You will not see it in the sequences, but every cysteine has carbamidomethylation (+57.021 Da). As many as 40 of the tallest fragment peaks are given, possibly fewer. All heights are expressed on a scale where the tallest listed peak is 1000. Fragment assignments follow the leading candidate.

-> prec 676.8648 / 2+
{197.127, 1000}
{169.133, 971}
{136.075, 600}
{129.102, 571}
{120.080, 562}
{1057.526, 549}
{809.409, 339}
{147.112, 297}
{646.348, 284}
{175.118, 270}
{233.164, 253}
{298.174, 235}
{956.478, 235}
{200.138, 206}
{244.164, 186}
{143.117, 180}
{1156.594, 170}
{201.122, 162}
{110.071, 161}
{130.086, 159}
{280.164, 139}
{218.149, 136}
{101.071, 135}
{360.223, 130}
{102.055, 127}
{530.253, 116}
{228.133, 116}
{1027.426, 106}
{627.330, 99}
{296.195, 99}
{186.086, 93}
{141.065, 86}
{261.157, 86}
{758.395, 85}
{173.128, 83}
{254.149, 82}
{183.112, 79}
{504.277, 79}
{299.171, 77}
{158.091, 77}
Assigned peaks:
immonium Q: 101.07
immonium F: 120.08
y1-H2O: 129.10
y1-NH3: 130.09
immonium Y: 136.08
y1: 147.11
a2: 169.13
b2: 197.13
y2-H2O: 200.14
y2-NH3: 201.12
y2: 218.15
int(PVT-H2O): 280.16
b3: 296.20
int(PVT): 298.17
y4: 360.22
y12^2+: 627.33
y7: 646.35
y8: 809.41
y9: 956.48
y10: 1057.53
y11: 1156.59
Peptide: VPVTFYGTQAAAK
P(correct): 0.99
Modified residues: none; Elemental formula: C63H97N15O18; Calculated monoisotopic mass: 1351.7136 Da; Intensity explained: 75%; Backbone bonds with an ion: 9 of 12; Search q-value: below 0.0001; From protein: Transaldolase (PTTT1_LOCUS9817, A0A8J9SGQ8); Residues: 136-148; Measured neutral mass: 1351.715 Da

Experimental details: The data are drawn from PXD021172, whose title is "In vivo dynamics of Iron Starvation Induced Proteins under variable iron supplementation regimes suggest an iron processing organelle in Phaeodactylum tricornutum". The biological source of the sample is Phaeodactylum tricornutum. Conditions of this sample: material: cells. The protease used was trypsin. Which instrument? Q Exactive Plus.